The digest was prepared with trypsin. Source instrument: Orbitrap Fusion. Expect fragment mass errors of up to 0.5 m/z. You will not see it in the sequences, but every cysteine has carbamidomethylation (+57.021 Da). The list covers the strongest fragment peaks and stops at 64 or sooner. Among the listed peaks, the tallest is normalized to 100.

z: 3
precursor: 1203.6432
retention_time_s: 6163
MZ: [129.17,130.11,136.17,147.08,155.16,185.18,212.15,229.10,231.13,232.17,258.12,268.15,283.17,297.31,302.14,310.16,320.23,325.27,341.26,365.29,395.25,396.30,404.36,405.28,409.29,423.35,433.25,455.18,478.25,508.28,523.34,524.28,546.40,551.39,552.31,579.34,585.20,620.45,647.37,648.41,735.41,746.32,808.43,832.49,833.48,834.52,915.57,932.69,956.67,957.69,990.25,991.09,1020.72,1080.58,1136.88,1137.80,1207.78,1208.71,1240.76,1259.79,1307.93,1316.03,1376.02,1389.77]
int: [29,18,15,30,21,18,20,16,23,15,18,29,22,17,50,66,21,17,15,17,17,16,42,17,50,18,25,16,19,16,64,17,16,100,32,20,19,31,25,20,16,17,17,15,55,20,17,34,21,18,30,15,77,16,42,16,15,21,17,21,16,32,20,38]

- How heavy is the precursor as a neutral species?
  3607.908 Da [(m/z − 1.00728) × 3].

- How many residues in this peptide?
  It has 33 residues.

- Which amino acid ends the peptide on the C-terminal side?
  Lysine, written K.

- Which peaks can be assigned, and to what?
  - 147.08: y1 +K
- 310.16: y2 +Y
- 409.29: y3 +V
- 508.28: y4 +V
- 579.34: y5 +A
- 832.49: y8 +GPV
- 990.25: y17^2+
- 1240.76: y22^2+
- 404.36: b4
- 551.39: b5 +F
- 915.57: b9
- 1316.03: b24^2+
- 229.10: a3
- 129.17: y1-H2O or b3^2+
- 136.17: Imm-Y
- 552.31: b5 13C

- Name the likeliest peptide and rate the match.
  {"KGAFFPPAVLTGVTEDNPVYRQELFGPVAVVYK": "very high, 99%"}

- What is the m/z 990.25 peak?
  The signal at m/z 990.25 is annotated y17^2+: the last 17 residues (NPVYRQELFGPVAVVYK), charge 2+.

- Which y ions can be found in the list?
  y1, y2, y3, y4, y5, y8, y17 and y22.

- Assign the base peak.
  m/z 551.39, ion b5, the first 5 residues (KGAFF), charge 1+.